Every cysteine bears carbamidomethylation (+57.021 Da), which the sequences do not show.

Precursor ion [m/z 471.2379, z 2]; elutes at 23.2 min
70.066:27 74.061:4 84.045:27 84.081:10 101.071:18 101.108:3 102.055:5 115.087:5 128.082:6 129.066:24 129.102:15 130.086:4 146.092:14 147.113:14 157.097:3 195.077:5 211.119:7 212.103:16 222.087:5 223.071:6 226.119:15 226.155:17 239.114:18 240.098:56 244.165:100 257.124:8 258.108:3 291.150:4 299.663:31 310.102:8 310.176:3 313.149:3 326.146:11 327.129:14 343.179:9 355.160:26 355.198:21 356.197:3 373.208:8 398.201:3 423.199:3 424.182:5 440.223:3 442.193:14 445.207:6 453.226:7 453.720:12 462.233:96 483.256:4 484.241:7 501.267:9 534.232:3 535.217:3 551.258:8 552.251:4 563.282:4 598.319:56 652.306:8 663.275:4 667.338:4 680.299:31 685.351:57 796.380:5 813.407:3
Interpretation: QQSPQEPK
Est. probability: 99%
Not ruled out: none close
Modifications: none | Molecular formula: C39H64N12O15 | Error: -0.2 ppm | Explained intensity: 83% | Bond coverage: 7 of 7 | Protein: LIM domain and actin-binding protein 1 (LIMA1, Q9UHB6) | Residues: 696-703 | Order taken from the database: none
Ion assignments: y1 +K = 147.113 | y2 +P = 244.165 | y3 +E = 373.208 | y4 +Q = 501.267 | y5 +P = 598.319 | y5(2+) = 299.663 | y6 +S = 685.351 | y6(2+) = 343.179 | y7 +Q = 813.407 | b2 +QQ = 257.124 | y1-H2O = 129.102 | y1-NH3 = 130.086 | y2-H2O = 226.155 | y3-H2O = 355.198 | y4-H2O = 483.256 | y4-NH3 = 484.241 | y5-NH3(2+) = 291.150 | y6-H2O = 667.338 | y7-NH3 = 796.380 | y7-H2O(2+) = 398.201 | b2-H2O = 239.114 | b2-NH3 = 240.098 | b3-H2O = 326.146 | b3-NH3 = 327.129 | b4-H2O = 423.199 | b4-NH3 = 424.182 | b5-H2O = 551.258 | b6-H2O = 680.299 | a1 = 101.071 | prec-H2O(2+) = 462.233 | internal-PQ = 226.119 | internal-QE = 258.108 | internal-QSP = 313.149 | internal-PQE = 355.160 | internal-SPQE = 442.193 | imm(P) = 70.066 | imm(E-H2O) = 84.045 | imm(K-NH3) = 84.081 | imm(K) = 101.108 | imm(E) = 102.055

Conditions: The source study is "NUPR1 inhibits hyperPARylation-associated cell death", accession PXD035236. The sample originates from Homo sapiens. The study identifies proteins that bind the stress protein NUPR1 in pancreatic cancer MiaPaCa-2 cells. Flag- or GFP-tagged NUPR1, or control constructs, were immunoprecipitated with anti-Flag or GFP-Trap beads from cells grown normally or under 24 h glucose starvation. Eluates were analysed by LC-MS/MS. Sample conditions: strain: MiaPaCa-2; material: cell lysate immunoprecipitate; genotype: GFP-NUPR1 overexpression; treatment: control (complete DMEM); time: 24 h; extract: anti-GFP immunoprecipitation (GFP-Trap). enzyme=trypsin. Acquired on Q Exactive Plus with HCD.